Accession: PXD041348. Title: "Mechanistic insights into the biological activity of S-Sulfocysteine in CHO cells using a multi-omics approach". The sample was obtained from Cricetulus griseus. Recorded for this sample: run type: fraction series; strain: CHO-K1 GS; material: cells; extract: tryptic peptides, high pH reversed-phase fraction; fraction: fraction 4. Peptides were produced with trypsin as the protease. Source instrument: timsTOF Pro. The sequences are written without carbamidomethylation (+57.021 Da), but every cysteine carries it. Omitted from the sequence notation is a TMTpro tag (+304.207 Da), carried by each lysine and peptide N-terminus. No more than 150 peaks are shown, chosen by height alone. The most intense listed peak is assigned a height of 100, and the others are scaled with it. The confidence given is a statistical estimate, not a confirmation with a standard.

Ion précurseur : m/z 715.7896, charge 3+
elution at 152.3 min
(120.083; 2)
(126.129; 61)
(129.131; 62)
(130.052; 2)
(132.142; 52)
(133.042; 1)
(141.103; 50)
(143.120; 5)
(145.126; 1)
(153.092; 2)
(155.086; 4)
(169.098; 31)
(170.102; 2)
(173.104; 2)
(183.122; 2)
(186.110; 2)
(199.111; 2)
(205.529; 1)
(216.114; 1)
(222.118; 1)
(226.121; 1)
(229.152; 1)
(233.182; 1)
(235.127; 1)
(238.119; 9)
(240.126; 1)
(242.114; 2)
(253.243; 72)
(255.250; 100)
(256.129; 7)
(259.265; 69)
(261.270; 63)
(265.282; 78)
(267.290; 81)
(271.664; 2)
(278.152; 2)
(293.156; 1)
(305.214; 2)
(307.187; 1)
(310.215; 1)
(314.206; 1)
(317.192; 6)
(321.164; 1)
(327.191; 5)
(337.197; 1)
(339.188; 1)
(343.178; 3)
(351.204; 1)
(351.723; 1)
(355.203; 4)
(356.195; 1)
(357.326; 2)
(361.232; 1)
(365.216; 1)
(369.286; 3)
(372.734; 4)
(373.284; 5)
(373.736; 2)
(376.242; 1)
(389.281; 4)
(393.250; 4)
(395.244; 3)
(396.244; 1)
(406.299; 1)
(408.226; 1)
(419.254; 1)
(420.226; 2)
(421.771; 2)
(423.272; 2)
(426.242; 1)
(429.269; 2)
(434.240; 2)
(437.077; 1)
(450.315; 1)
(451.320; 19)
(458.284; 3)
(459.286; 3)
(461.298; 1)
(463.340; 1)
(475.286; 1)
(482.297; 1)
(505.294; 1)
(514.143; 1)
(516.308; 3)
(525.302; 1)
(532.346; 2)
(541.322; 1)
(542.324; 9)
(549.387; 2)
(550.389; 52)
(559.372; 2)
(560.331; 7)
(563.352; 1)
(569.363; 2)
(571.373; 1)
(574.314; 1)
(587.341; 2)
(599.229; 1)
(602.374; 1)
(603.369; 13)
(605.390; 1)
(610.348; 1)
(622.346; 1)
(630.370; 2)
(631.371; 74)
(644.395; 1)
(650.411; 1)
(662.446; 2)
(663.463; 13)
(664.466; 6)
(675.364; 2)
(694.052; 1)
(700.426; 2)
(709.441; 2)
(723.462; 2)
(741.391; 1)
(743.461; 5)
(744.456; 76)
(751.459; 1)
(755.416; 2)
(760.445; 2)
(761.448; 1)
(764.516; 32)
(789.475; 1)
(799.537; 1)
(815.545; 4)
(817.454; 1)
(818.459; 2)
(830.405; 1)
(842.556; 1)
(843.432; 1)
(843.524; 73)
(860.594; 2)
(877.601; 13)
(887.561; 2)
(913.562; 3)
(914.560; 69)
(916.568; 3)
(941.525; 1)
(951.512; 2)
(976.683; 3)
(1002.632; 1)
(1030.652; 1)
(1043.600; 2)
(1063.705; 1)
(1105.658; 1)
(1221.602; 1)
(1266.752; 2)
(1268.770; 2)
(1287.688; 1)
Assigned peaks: tag reporter at 126.129; tag reporter at 129.131; tag reporter at 132.142; int(PAS-H2O) at 238.119; int(PAS) at 256.129; whole tag at 305.214; int(VIT) at 314.206; y1 at 451.320; int(PTALV) at 482.297; y7^2+ at 532.346; b3-H2O at 542.324; y2 at 550.389; y8-NH3^2+ at 559.372; b3 at 560.331; b4 at 631.371; y3 at 663.463; y3 isotope at 664.466; b5 at 744.456; y4 at 764.516; b6 at 843.524; y5-NH3 at 860.594; y5 at 877.601; b7 at 914.560; y6 at 976.683; y7 at 1063.705; b11 at 1268.770
First choice: GPTALVAPASVITIVK
Est. probability: 0.99
Alternative assignments: n/a
PTMs: only the fixed ones
Chemical formula: C87[13C]14H175N19[15N]4O26
Precursor error: +1.9 ppm
Backbone bonds with an ion: 12 of 15
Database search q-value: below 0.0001
Measured neutral mass: 2144.347 Da
Residues the ladder does not order: G1-T3, P8-A9